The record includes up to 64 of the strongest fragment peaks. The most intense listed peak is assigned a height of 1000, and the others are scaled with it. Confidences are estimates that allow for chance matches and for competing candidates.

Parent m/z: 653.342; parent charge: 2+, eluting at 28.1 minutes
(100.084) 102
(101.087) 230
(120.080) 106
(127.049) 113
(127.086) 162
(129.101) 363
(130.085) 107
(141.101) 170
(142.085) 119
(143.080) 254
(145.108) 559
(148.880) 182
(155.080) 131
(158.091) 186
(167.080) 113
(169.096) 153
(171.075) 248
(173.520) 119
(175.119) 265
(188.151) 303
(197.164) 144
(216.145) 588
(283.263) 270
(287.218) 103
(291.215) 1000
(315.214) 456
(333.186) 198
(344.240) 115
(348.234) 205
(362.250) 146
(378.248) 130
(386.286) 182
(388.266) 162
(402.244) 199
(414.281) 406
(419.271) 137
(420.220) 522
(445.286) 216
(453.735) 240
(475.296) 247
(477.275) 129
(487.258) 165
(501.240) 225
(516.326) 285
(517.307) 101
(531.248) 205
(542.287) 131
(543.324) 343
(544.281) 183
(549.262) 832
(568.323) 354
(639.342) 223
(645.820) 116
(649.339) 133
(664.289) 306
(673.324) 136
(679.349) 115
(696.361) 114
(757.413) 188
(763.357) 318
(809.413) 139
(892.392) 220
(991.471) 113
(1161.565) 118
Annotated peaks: 175.12 [y(1) +R], 333.19 [y(3) +GT], 420.22 [y(4) +S], 549.26 [y(5) +E], 664.29 [y(6) +D], 763.36 [y(7) +V], 892.39 [y(8) +E], 991.47 [y(9) +V], 216.15 [b(1) +[+144.1021]-A], 315.21 [b(2) +V], 414.28 [b(3) +V], 543.32 [b(4) +E], 757.41 [b(6) +VD], 158.09 [y(1)-NH3], 531.25 [y(5)-H2O], 188.15 [a(1)], 287.22 [a(2)], 386.29 [a(3)], 145.11 [cleaved tag]
Likeliest peptide: [+144.1021]-AVVEVDESGTR
Match confidence: secure
Runners-up: none
Modifications: an iTRAQ 4-plex tag on the N-terminus | Calculated mass: 1304.6694 Da | Cleavages seen: 9 of 10 | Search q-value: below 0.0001 | From protein: Plasma serine protease inhibitor (SERPINA5, P05154) | Protein positions: 351-361 | Organism: Homo sapiens

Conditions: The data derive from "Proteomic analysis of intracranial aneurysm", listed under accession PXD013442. The specimen is from Homo sapiens. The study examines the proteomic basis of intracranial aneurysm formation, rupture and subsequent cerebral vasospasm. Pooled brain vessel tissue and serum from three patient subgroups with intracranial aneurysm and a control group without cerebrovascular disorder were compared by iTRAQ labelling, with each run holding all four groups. Sample details: material: brain vessel tissue; groups in itraq mix: control and three intracranial aneurysm subgroups (pooled). Digestion enzyme: trypsin. Fragmentation by HCD; spectra measured on LTQ Orbitrap.